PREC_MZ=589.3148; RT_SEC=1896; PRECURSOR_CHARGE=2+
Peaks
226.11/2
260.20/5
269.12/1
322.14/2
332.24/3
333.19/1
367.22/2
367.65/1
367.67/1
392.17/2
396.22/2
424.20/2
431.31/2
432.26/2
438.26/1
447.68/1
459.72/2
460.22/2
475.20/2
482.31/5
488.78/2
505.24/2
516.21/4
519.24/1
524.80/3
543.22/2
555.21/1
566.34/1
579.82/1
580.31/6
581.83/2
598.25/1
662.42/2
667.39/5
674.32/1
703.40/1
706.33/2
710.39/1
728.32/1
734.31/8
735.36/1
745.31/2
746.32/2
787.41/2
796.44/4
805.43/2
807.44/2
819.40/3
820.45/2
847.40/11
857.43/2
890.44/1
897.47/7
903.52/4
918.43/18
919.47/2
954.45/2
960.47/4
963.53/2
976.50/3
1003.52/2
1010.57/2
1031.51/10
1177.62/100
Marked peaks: y(2) 260.20, y(6) 662.42, y(9) 2+ 524.80, b(4) 516.21, b(6) 734.31, b(6) 2+ 367.65, b(7) 847.40, b(7) 2+ 424.20, b(8) 918.43, b(8) 2+ 459.72, b(9) 1031.51, a(7) 819.40, a(8) 890.44, a(9) 1003.52, parent-H2O 2+ 580.31, parent 1177.62
Proposed peptides:
- ERDDFALAIK - highly likely, 95%
Modifications: none
Chemical formula: C52H84N14O17
Calculated monoisotopic mass: 1176.6139 Da
Precursor mass error: +1.0 ppm
Matched intensity: 64%
Bond coverage: 6 of 9
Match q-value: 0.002
Organism: Caulobacter vibrioides
Observed mass: 1176.615 Da

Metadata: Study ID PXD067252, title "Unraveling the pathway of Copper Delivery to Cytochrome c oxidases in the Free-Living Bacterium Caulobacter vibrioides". Sample: Caulobacter vibrioides NA1000. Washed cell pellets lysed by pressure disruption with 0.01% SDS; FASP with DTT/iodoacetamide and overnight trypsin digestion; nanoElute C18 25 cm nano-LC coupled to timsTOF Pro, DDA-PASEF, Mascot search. Sample details: strain: NA1000; material: whole cells. Digestion of the proteins employed trypsin. Source instrument: timsTOF Pro.